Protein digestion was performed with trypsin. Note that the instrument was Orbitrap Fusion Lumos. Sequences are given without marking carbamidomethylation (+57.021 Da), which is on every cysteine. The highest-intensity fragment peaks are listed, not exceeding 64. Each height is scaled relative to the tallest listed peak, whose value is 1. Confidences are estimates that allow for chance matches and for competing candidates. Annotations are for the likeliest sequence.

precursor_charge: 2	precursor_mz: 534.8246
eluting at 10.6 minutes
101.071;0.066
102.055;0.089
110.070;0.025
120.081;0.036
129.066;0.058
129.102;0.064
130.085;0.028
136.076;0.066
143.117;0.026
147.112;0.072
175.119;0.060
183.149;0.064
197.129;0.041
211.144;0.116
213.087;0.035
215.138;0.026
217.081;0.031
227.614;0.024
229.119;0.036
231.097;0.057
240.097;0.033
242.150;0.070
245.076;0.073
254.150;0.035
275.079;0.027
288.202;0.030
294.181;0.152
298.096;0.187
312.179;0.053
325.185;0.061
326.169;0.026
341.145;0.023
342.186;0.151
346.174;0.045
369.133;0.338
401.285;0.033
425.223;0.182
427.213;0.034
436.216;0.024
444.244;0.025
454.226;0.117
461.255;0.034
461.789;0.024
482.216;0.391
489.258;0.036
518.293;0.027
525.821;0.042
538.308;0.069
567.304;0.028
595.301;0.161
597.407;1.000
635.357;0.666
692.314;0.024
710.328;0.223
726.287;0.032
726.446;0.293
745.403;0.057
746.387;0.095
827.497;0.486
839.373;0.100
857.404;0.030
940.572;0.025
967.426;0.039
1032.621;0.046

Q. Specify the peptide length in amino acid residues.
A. 10 residues long.

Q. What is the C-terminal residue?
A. Arginine (R).

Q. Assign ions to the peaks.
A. 175.119: y1, 288.202: y2, 401.285: y3, 597.407: y5, 726.446: y6, 827.497: y7, 940.572: y8, 129.066: b2, 242.150: b3, 461.789: y8-H2O^2+, 325.185: b4-H2O, 454.226: b5-H2O, 101.071: a2, 525.821: precursor-H2O^2+, 326.169: int(EPV), 102.055: imm E

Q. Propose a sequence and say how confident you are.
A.
1) AGLTEPVLIR	99%

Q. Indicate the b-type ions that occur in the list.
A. b2 and b3.